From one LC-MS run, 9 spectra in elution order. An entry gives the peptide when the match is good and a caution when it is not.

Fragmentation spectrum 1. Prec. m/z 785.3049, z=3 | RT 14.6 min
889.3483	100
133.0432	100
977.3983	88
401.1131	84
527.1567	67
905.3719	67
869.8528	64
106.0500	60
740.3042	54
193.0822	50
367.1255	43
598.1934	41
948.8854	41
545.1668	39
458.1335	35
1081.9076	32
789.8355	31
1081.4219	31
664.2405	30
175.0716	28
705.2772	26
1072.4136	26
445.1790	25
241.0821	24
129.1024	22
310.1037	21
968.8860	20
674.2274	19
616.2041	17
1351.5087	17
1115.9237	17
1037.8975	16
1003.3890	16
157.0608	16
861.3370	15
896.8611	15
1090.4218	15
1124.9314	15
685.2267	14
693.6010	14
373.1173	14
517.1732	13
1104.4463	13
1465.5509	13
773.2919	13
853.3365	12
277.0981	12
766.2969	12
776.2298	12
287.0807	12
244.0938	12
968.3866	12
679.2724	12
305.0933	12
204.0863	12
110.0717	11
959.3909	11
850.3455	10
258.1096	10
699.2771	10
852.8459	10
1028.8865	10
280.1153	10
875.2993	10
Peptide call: (pyro)-QEC(cam)GSAC(cam)VKTC(cam)SNPQHSC(cam)SSS, 0.99
Molecular formula: C88H140N30O38S4 | Protein match: Mucin-6 (MUC6, Q6W4X9)
Identified fragments:
y1	106.05
immonium H	110.07
immonium C(cam)	133.04
y2-H2O	175.07
y2	193.08
b2	241.08
y3	280.12
int C(cam)GS-H2O	287.08
int C(cam)GS	305.09
a3	373.12
b3	401.11
y8 2+	445.18
b4	458.13
a5	517.17
b5-H2O	527.16
b5	545.17
b6-H2O	598.19
b6	616.20
y6	664.24
y19 3+	705.28
y13 2+	740.30
b14-NH3 2+	773.29
b7	776.23
y14 2+	789.84
y15-NH3 2+	861.34
y15 2+	869.85
b8	875.30
y8	889.35
y16-NH3 2+	896.86
y16 2+	905.37
y17 2+	948.89
y18-H2O 2+	968.39
y18-NH3 2+	968.89
y18 2+	977.40
b18-H2O 2+	1028.89
b18 2+	1037.90
y10-H2O	1072.41
b19 2+	1081.42
y10	1090.42
b10	1104.45
b20-H2O 2+	1115.92
b20 2+	1124.93
b12	1351.51
b13	1465.55

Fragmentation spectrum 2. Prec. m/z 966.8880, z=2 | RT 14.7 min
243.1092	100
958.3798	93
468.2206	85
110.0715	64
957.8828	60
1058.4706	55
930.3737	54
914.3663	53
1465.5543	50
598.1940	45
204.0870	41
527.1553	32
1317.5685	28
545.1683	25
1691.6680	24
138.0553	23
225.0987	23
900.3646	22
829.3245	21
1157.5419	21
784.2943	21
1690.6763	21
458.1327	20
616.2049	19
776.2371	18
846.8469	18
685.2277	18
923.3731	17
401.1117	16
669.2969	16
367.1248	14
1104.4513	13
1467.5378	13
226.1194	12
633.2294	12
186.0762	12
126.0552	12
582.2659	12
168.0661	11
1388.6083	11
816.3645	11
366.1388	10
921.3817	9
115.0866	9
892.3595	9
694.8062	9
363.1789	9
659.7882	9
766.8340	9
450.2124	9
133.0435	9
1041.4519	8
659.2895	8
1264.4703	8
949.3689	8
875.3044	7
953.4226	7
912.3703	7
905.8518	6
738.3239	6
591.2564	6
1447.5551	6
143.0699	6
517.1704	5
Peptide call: (pyro)-QEC(cam)GSAC(cam)VKTC(cam)SNPQHS, 0.99
Molecular formula: C74H117N25O30S3 | Protein match: Mucin-6 (MUC6, Q6W4X9)
Identified fragments:
immonium H	110.07
immonium C(cam)	133.04
y2-H2O	225.10
int PQ	226.12
y2	243.11
int PQH	363.18
b3	401.11
y4-H2O	450.21
b4	458.13
y4	468.22
a5	517.17
b5-H2O	527.16
b5	545.17
y5	582.27
b6-H2O	598.19
b6	616.20
y11 2+	659.29
y11 2+ 13C	659.79
y6	669.30
y12 2+	694.81
y13 2+	738.32
y14 2+	766.83
b7	776.24
y7	829.32
y15 2+	846.85
b8	875.30
b16-NH3 2+	905.85
y8-H2O	912.37
b16 2+	914.37
y8	930.37
prec-H2O 2+	957.88
prec-NH3 2+	958.38
y9-NH3	1041.45
y9	1058.47
b10	1104.45
y10	1157.54
b11	1264.47
y11	1317.57
y12	1388.61
b13-H2O	1447.56
b13	1465.55
b15	1690.68
b15 13C	1691.67

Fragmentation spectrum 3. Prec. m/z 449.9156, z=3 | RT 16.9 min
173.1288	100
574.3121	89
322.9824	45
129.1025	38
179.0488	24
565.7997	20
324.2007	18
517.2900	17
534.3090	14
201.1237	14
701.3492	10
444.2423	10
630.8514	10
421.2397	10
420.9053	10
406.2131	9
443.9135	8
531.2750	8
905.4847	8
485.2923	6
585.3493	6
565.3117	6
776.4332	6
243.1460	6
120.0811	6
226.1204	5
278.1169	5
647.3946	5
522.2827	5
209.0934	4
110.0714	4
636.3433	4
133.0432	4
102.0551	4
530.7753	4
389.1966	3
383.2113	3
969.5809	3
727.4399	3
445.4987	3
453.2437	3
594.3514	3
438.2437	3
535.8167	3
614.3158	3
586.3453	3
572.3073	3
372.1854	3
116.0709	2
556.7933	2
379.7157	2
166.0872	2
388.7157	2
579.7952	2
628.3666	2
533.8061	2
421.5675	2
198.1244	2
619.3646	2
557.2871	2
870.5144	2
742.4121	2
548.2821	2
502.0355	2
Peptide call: SLNKEELKKVC(cam), 0.99
Molecular formula: C57H102N16O19S | Protein match: Epidermal growth factor receptor kinase substrate 8-like protein 2 (EPS8L2, Q9H6S3)
Identified fragments:
immonium E	102.06
immonium C(cam)	133.04
a2	173.13
y1	179.05
b2	201.12
int NK	243.15
y2	278.12
y5 2+	324.20
y6-H2O 2+	379.72
y9 3+	383.21
y3	406.21
y10 3+	420.91
y10 3+ 13C	421.24
prec-H2O 3+	443.91
prec-NH3 3+	444.24
y7 2+	453.24
y8 2+	517.29
y4	534.31
b9 2+	535.82
y9-H2O 2+	565.31
y9-NH3 2+	565.80
b5	572.31
y9 2+	574.31
b10 2+	585.35
y10 2+	630.85
y5	647.39
b6	701.35
y6	776.43
y7	905.48

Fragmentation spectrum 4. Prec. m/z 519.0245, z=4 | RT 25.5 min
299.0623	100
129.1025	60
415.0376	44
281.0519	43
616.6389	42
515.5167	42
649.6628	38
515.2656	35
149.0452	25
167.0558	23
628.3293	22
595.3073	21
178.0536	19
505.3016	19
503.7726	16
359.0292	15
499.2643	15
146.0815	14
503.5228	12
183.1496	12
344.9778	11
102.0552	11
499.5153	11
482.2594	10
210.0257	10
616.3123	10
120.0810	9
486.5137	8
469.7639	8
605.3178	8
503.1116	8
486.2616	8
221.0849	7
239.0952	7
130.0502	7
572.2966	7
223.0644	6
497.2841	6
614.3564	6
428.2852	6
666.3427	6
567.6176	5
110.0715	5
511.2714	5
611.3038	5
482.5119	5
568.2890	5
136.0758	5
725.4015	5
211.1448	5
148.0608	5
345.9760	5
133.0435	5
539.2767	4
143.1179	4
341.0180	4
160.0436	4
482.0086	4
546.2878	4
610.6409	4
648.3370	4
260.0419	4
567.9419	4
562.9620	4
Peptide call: LANARETPHSPGVEDAPIAK, 0.60
Identified fragments:
immonium E	102.06
immonium H	110.07
y1-H2O	129.10
y4	428.29
b10 2+	539.28
y6	614.36
b12 2+	616.31

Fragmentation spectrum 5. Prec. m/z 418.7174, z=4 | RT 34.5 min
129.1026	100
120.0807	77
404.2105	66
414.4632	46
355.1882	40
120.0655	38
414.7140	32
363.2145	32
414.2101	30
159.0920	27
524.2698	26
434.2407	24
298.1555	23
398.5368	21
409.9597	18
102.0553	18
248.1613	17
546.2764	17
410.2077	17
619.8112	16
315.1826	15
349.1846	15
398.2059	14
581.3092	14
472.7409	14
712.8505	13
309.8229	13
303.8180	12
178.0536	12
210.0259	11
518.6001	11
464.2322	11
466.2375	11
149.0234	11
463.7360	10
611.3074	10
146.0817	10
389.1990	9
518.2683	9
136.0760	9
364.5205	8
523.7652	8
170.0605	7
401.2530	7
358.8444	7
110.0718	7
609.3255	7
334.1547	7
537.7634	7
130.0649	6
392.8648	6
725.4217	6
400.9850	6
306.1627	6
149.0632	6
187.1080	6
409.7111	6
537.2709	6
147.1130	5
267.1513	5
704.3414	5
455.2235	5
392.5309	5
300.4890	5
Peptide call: ERKAGC(cam)KNFFWKT, 0.90
Molecular formula: C76H114N22O19S | Protein match: Somatostatin (SST, P61278)
Identified fragments:
a1	102.06
y1	120.07
immonium F	120.08
immonium W	159.09
y2	248.16
b9 3+	364.52
prec-H2O 4+	414.21
prec-NH3 4+	414.46
prec-NH3 4+ 13C	414.71
y3	434.24
b8-H2O 2+	463.74
b8-NH3 2+	464.23
b8 2+	472.74
b12 3+	518.27
b12 3+ 13C	518.60
b9-H2O 2+	537.27
b9-NH3 2+	537.76
b9 2+	546.28
y4	581.31
b10 2+	619.81
b11-NH3 2+	704.34
b11 2+	712.85

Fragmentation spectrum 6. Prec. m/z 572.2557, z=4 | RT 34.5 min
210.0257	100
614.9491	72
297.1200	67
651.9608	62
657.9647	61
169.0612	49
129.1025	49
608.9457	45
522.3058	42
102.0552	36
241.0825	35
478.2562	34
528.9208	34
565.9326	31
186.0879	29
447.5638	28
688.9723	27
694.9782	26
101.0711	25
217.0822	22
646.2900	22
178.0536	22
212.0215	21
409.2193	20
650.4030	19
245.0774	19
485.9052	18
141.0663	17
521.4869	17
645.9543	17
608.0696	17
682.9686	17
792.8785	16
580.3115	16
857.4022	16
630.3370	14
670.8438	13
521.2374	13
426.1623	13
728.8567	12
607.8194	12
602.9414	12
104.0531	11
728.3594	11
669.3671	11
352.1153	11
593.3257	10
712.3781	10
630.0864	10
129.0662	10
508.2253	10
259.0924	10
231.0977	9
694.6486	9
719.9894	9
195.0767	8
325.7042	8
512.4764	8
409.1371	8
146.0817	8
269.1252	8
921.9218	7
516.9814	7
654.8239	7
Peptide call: EGQEEEEDNRDSSMKLSFR, 0.99
Molecular formula: C91H144N28O39S | Protein match: Chromogranin-A (CHGA, P10645)
Identified fragments:
immonium Q	101.07
a1	102.06
immonium M	104.05
b2-H2O	169.06
int GQ	186.09
int ED-CO	217.08
int EE-CO	231.10
int EE-H2O	241.08
int ED	245.08
int EE	259.09
b3-H2O	297.12
y5 2+	325.70
y3	409.22
b4-H2O	426.16
y11 3+	447.56
y8 2+	478.26
y12 3+	485.91
y4	522.31
y13 3+	528.92
y15 3+	614.95
y5	650.40
y16 3+	657.96
y11 2+	670.84
y12 2+	728.36
y12 2+ 13C	728.86
y13 2+	792.88
y14 2+	857.40
y15 2+	921.92

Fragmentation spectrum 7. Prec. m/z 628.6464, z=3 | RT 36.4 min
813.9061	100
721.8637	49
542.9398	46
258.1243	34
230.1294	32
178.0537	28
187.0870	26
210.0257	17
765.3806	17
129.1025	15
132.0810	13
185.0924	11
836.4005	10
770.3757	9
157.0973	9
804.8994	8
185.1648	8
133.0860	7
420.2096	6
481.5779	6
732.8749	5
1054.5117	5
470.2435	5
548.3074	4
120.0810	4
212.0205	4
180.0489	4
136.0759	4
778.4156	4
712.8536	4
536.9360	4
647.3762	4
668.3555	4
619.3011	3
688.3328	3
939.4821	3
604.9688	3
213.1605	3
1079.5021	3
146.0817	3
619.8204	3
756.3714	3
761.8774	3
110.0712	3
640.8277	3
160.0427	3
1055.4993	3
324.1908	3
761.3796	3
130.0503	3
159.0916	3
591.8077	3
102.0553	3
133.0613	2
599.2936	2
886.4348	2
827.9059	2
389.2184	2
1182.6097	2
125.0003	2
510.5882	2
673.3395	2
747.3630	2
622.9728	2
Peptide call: AWPSPYKDYEVKKEGS, 0.99
Molecular formula: C87H126N20O27 | Protein match: Retinoic acid-induced protein 3 (GPRC5A, Q8NFJ5)
Identified fragments:
immonium E	102.06
immonium Y	136.08
int PS-CO	157.10
immonium W	159.09
int PS	185.09
a2	230.13
b2	258.12
y6 2+	324.19
int PYK	389.22
y4	420.21
y8 2+	470.24
y13 3+	510.59
y14 3+	542.94
y5	548.31
y10 2+	591.81
y15 3+	604.97
prec-NH3 3+	622.97
y6	647.38
y11 2+	673.34
int PSPYKD	688.33
y12-H2O 2+	712.85
y12 2+	721.86
b12 2+	732.87
y13-H2O 2+	756.37
y13 2+	765.38
y14-H2O 2+	804.90
y14 2+	813.91
y8	939.48
y9	1054.51
y10	1182.61

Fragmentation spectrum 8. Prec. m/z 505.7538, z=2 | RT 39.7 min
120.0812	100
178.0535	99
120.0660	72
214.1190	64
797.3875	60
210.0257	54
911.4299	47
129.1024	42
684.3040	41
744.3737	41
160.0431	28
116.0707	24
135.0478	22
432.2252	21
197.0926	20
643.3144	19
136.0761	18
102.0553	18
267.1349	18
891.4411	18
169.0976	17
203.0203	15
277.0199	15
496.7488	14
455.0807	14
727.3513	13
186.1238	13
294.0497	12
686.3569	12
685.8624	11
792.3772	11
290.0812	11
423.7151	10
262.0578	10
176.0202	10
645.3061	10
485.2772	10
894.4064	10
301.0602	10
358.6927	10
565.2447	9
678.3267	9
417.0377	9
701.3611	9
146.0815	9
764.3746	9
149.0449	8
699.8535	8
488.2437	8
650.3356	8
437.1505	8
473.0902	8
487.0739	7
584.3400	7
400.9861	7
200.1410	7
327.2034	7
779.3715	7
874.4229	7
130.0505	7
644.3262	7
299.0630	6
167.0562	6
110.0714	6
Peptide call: VNLKEC(cam)FT, 0.99
Molecular formula: C44H71N11O14S | Protein match: Desmocollin-2 (DSC2, Q02487)
Identified fragments:
y1-H2O	102.06
y1	120.07
immonium F	120.08
a2	186.12
b2-NH3	197.09
b2	214.12
y2	267.13
int EC(cam)	290.08
b3	327.20
int EC(cam)F	437.15
prec-H2O 2+	496.75
int KEC(cam)F	565.24
b5	584.34
y5	684.30
b6-NH3	727.35
b6	744.37
y6-H2O	779.37
y6	797.39
b7-NH3	874.42
b7	891.44
y7-NH3	894.41
y7	911.43

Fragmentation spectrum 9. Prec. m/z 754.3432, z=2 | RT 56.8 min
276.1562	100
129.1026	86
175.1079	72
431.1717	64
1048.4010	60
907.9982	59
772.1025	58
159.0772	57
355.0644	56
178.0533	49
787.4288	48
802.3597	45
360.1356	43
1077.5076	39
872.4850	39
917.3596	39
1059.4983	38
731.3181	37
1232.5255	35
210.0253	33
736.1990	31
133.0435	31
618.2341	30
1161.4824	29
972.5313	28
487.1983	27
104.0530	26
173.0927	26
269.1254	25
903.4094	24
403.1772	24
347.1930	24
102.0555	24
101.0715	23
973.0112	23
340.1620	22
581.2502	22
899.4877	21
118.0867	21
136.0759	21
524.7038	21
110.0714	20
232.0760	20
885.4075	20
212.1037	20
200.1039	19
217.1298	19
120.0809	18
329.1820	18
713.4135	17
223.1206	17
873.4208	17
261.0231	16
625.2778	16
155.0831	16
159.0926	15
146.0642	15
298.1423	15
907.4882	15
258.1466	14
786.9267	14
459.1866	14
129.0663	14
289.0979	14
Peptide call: GAAC(cam)APTC(cam)QMLATGV, 0.99
Molecular formula: C60H102N18O21S3 | Protein match: Mucin-6 (MUC6, Q6W4X9)
Identified fragments:
a2	101.07
immonium M	104.05
y1	118.09
b2	129.07
immonium C(cam)	133.04
y2	175.11
b3	200.10
y3-H2O	258.15
y3	276.16
y4-H2O	329.18
y4	347.19
b4	360.14
a5	403.18
b5	431.17
int PTC(cam)Q	487.20
int PTC(cam)QM	618.23
int PTC(cam)QML	731.32
b9	917.36
b10	1048.40
y10-H2O	1059.50
y10	1077.51
b11	1161.48
b12	1232.53

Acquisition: The sample was sourced from Homo sapiens. The samples were not digested with a protease. Instrument = Orbitrap Exploris 480.